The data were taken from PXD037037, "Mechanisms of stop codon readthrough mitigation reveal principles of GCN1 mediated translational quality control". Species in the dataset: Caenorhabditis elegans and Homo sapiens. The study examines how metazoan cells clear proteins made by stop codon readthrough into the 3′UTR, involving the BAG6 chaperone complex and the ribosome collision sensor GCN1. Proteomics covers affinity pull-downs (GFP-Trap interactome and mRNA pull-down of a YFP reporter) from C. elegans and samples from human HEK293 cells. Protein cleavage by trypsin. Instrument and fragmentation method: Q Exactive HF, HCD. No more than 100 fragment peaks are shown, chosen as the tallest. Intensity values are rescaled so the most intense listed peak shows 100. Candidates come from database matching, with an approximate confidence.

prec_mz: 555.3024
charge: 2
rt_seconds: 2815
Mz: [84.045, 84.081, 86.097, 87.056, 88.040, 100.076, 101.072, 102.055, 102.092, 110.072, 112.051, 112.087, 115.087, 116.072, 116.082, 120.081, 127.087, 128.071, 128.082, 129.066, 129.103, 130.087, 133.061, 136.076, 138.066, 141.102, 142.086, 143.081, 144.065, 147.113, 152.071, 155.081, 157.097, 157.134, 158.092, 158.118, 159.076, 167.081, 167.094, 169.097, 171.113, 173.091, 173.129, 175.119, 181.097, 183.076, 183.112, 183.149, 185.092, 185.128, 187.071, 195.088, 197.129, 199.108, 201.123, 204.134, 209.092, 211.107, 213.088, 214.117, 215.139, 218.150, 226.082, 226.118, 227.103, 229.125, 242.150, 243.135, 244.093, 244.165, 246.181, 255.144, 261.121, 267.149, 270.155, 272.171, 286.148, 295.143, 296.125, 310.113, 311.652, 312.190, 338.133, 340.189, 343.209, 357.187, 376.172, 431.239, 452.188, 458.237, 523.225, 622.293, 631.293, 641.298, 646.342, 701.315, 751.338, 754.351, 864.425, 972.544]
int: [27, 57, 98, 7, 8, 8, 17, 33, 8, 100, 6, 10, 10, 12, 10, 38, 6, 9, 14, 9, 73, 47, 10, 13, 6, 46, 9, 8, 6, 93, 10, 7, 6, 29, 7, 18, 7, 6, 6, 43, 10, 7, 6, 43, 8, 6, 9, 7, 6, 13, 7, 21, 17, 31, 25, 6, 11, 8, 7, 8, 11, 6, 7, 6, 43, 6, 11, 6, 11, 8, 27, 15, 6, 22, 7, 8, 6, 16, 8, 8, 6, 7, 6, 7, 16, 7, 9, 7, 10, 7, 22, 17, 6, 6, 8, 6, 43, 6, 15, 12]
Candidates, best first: {"HGDAAAVELVK": "confident"}
Mods: none
Molecular formula: C48H80N14O16
Precursor mass error: +2.3 ppm
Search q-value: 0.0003
From protein: rRNA biogenesis protein RRP5 (let-716, Q18038)
Protein positions: 1714-1724
Organism: Caenorhabditis elegans
Measured neutral mass: 1108.590 Da
Order not fixed by the main ion series: none
Fragment matches: {"y1": 147.113, "y2": 246.181, "y10": 972.544, "b2": 195.088, "b3": 310.113, "b5": 452.188, "b6": 523.225, "b7": 622.293, "b7^2": 311.652, "b8": 751.338, "b8^2": 376.172, "b9": 864.425, "y1-H2O": 129.103, "y1-NH3": 130.087, "a2": 167.094, "int AAA": 214.117, "int AAV": 242.150, "int GDA": 244.093, "imm E-H2O": 84.045, "imm K-NH3": 84.081, "imm L/I": 86.097, "imm D": 88.040, "imm E": 102.055, "imm H": 110.072}